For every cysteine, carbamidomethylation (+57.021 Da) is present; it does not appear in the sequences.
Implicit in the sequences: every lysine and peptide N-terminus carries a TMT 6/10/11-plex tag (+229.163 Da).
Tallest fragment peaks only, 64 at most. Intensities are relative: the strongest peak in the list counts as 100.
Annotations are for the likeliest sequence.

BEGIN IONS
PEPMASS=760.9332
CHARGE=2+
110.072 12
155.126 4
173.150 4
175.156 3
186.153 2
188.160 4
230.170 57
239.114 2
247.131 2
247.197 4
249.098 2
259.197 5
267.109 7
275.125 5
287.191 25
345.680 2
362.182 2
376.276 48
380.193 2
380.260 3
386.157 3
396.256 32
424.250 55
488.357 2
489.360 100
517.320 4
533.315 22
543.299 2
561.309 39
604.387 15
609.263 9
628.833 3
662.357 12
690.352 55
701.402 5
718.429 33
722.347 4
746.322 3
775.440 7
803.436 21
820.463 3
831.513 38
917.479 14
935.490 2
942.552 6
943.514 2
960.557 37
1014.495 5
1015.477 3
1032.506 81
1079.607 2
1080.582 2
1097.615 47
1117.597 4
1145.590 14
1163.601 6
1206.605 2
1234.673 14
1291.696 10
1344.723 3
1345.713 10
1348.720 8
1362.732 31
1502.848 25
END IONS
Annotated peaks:
mz,ion
110.072,immonium H
230.170,whole tag
239.114,HE-CO internal
247.131,HH-CO internal
249.098,HE-H2O internal
259.197,a1
267.109,HE internal
275.125,HH internal
287.191,b1
345.680,b4++
362.182,HEI-H2O internal
376.276,y1
380.193,HEI internal
396.256,a2
424.250,b2
489.360,y2
533.315,a3
543.299,b3-H2O
561.309,b3
604.387,y3
662.357,a4
690.352,b4
701.402,y4-NH3
718.429,y4
775.440,a5
803.436,b5
831.513,y5
917.479,b6
942.552,y6-H2O
960.557,y6
1014.495,b7-H2O
1015.477,b7-NH3
1032.506,b7
1079.607,y7-H2O
1080.582,y7-NH3
1097.615,y7
1117.597,a8
1145.590,b8
1234.673,y8
Peptide: GHHEINDIK
Conf.: very high, 99%
Elemental formula: C61[13C]8H111N17[15N]2O19 | Monoisotopic mass: 1519.8513 Da | Mass error: +0.4 ppm | Intensity explained: 84% | Bonds covered: 8 of 8 | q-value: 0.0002 | Species: Staphylococcus aureus | Precursor neutral mass: 1519.852 Da | Order not fixed by the main ion series: none

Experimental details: The sample comes from Staphylococcus aureus. Sample details: tmt mix: ticagrelor doses and temperatures (2D thermal proteome profiling). Peptides were generated by digestion with trypsin. Instrument for these spectra: Q Exactive.